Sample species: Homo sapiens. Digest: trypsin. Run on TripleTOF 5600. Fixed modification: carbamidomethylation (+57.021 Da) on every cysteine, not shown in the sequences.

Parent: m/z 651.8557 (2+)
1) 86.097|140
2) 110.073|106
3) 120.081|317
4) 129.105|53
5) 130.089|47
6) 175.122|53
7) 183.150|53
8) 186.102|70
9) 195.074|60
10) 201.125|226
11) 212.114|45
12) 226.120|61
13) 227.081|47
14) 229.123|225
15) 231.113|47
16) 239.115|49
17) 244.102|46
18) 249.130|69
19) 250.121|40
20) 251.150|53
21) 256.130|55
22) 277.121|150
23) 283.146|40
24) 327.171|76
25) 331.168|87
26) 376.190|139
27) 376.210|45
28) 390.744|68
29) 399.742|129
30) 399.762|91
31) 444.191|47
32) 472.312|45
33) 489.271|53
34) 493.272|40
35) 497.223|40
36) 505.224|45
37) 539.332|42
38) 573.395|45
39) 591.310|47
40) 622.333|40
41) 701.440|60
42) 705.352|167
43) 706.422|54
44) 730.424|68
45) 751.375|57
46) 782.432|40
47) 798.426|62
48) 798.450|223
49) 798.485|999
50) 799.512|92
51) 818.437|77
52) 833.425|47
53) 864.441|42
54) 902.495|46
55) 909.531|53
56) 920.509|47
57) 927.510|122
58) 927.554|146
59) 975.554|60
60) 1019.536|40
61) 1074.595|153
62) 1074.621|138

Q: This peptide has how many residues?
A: Its length is 11 residues.

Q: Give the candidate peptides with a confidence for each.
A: DLFEPQTALLR
Confidence in the match: 99%
Lower-ranked matches: none close

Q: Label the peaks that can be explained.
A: immonium L/I at 86.097, immonium F at 120.081, y1 at 175.122, a2 at 201.125, internal PQ at 226.120, b2 at 229.123, internal FE at 277.121, b3 at 376.190, y7-H2O^2+ at 390.744, y7^2+ at 399.742, b4 at 505.224, y6 at 701.440, y7 at 798.485, y8-H2O at 909.531, y8 at 927.510, y9 at 1074.595

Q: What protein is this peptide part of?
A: Mediator of RNA polymerase II transcription subunit 23 (MED23, Q9ULK4), residues 261 to 271.